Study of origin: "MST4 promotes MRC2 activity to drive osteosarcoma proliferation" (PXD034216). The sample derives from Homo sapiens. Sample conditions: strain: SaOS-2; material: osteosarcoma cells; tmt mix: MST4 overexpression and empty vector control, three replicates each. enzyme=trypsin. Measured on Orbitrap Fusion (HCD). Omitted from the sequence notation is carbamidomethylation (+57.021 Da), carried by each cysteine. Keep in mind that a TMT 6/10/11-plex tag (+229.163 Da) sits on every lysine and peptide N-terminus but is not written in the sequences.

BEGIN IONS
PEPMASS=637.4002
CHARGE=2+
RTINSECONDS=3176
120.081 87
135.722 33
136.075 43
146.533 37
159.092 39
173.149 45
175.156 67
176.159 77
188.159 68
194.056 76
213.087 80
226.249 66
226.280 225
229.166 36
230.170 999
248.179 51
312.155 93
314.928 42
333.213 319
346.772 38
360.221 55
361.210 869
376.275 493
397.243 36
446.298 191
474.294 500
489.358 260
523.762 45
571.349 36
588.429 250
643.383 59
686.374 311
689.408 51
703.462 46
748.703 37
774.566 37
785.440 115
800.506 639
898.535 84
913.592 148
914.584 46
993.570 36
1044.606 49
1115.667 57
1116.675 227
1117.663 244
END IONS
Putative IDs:
* MLPDVLK, almost certain, 99%
PTMs: only the fixed ones
Formula: C53[13C]8H106N10[15N]2O14S
Explained intensity: 73%
Cleavages seen: 6 of 6
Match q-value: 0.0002
Source protein: Caspase activity and apoptosis inhibitor 1 (CAAP1, Q9H8G2)
Residues: 162-168
Protein's organism: Homo sapiens
Peak labels: cleaved tag 230.170; b1 361.210; y5 800.506; b2 474.294; y1 376.275; a1 333.213; b4 686.374; y2 489.358; y3 588.429; a2 446.298; y6 913.592; b5 785.440; int(PDV) 312.155; b6 898.535; int(PD) 213.087; y4 703.462; b3 571.349